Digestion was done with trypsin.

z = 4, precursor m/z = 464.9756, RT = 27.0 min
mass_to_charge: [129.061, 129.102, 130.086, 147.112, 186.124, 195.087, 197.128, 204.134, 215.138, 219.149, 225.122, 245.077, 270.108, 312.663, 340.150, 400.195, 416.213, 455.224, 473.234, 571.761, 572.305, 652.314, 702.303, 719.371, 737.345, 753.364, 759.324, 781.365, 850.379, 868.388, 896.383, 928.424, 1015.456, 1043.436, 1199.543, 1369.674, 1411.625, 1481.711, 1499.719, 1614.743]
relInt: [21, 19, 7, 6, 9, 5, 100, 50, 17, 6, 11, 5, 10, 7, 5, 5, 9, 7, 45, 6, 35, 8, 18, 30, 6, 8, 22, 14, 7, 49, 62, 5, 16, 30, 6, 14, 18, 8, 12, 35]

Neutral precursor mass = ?
The expression (m/z − 1.00728) × 4 evaluates to 1855.873 Da.

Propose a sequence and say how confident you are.
EIDESRVDGHFVGPDGK
How sure: 99%
Next best: none close

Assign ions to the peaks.
129.10 y1-H2O+, 130.09 y1-NH3+, 147.11 y1+, 186.12 y2-H2O+, 204.13 y2+, 215.14 a2+, 225.12 b2-H2O+, 270.11 int. GPD, 340.15 b3-H2O+, 416.21 y4+, 455.22 y5-H2O+, 473.23 y5+, 572.31 y6+, 719.37 y7+, 1481.71 y14-H2O+, 1499.72 y14+, 1614.74 y15+

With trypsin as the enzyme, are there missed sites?
1, located after R6.

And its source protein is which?
Uncharacterized protein (SMACR_05521, A0A8S8ZW50), residues 215 to 231.